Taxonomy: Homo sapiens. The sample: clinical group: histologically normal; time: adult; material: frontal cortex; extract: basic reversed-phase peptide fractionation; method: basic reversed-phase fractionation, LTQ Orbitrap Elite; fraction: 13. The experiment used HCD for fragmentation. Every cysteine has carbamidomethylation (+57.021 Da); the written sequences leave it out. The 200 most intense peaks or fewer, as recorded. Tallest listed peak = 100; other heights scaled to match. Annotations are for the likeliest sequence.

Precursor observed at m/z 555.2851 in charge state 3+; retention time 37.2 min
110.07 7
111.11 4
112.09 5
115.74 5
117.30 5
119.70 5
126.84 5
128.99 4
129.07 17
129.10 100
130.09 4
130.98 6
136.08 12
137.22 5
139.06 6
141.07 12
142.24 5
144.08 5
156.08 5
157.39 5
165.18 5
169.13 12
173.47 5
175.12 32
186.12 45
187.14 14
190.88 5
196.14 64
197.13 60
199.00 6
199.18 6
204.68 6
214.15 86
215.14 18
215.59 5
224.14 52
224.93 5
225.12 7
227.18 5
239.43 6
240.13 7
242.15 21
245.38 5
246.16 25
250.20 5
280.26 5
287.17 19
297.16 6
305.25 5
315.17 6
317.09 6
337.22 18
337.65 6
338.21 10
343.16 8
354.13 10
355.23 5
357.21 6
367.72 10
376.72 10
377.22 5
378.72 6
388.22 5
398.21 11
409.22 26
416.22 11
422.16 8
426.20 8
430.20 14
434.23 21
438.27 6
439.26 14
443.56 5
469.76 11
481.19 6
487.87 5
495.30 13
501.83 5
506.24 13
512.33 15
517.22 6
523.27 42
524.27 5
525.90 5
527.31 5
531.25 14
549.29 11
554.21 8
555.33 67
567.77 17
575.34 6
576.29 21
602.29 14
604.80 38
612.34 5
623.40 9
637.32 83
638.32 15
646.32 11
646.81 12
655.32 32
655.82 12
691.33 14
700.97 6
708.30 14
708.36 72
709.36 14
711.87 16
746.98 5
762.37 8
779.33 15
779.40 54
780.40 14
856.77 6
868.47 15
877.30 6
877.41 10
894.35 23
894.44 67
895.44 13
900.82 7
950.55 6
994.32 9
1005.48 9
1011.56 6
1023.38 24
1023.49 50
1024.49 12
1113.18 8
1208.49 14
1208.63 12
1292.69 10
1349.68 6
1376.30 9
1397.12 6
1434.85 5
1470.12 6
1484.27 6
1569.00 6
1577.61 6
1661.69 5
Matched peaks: 175.12 y1; 246.16 y2; 409.22 y3; 523.27 y4; 637.32 y5; 576.29 y10++; 604.80 y11++; 655.32 y12++; 242.15 b2; 355.23 b3; 506.24 y4-NH3; 567.77 y10-NH3++; 224.14 b2-H2O; 225.12 b2-NH3; 337.22 b3-H2O; 338.21 b3-NH3; 438.27 b4-H2O; 439.26 b4-NH3; 495.30 b5-H2O; 623.40 b6-H2O; 376.72 b7-H2O++; 434.23 b8-H2O++; 469.76 b9-H2O++; 214.15 a2; 549.29 precursor-H2O+++; 287.17 int. TGK; 297.16 int. GKE-H2O; 315.17 int. GKE; 112.09 imm R-NH3; 136.08 imm Y; 377.22 b7-H2O++ M+1; 524.27 y4 M+1; 638.32 y5 M+1; 655.82 y12++ M+1
Best candidate: QLITGKEDAANNYAR
Conf.: confident, 99%
Mods: none
Precursor mass error: +0.6 ppm
Cleavages seen: 9 of 14
Precursor neutral mass: 1662.833 Da